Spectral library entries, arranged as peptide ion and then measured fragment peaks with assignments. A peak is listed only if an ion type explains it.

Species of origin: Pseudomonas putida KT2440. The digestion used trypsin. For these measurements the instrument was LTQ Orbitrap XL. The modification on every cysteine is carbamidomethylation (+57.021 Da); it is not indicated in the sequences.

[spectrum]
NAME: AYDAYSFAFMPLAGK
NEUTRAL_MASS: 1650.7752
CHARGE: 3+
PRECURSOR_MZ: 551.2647
     peak_mz  rel. int. %          ion
     120.081          100   immonium F
     485.307           74           y5
     136.075           51   immonium Y
     129.102           43       y1-H2O
     207.112           36           a2
     275.170           23           y3
     616.345           19           y6
     763.412           16           y7
     350.133           14           b3
     834.455            8           y8
     235.108            8           b2
     282.181            7 internal PLA
     211.144            7  internal PL
     243.157            7         y5^2
     204.134            5           y2
     183.148            4 internal PL-CO
     388.255            2           y4
     421.168            2           b4
     607.312            2    y11-H2O^2
     191.117            2 internal FA-CO
     219.114            2  internal FA
Probability: 99%

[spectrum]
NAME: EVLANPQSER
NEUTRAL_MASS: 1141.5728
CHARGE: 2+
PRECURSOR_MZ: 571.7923
     peak_mz  rel. int. %          ion
     616.304          100           y5
      86.097           71 immonium L/I
     201.123           64           a2
     801.382           56           y7
     730.347           52           y6
     229.118           49           b2
     914.466           45           y8
     324.191           40       b3-H2O
     175.119           19           y1
Probability: 99%